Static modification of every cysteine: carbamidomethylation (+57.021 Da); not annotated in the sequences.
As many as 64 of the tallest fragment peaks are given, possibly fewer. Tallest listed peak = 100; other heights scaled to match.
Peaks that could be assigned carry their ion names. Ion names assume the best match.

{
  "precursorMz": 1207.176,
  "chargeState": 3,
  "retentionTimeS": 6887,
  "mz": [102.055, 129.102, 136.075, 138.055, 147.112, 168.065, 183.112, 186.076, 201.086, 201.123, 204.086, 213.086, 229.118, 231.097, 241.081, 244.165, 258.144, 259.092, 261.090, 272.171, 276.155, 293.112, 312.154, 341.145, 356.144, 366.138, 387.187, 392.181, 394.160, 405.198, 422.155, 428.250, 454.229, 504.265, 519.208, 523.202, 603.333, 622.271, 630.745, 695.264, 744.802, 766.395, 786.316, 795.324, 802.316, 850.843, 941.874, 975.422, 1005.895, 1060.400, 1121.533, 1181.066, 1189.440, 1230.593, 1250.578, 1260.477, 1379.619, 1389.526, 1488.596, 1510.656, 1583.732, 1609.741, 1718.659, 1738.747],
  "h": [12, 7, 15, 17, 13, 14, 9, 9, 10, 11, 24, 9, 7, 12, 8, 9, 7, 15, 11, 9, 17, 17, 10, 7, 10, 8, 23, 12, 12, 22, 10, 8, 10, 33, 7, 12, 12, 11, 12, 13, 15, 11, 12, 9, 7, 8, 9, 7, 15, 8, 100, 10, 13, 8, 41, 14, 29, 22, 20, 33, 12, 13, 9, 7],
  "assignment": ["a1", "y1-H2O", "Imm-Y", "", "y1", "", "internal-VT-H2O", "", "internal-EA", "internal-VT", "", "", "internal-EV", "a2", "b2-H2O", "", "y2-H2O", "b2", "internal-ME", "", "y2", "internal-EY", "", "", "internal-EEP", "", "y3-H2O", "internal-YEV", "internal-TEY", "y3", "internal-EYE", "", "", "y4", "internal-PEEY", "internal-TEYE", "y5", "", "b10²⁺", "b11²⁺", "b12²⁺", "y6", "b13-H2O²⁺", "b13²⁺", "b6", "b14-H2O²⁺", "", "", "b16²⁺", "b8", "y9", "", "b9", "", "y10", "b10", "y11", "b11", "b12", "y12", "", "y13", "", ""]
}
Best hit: EEEREEEEEAEVTEYEVMEEPEEYVVEEK
Probability correct: 0.99
Modified residues: none
Intensity explained: 78%
Source protein: Titin (TTN, Q8WZ42)
Protein positions: 10438-10466
Observed mass: 3618.506 Da

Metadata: Origin (species): Homo sapiens. Conditions of this sample: method: strong cation exchange fractionation; extract: strong cation exchange peptide fraction; fraction: SCX fraction 3. The enzyme used for digestion was trypsin. The method of fragmentation was HCD.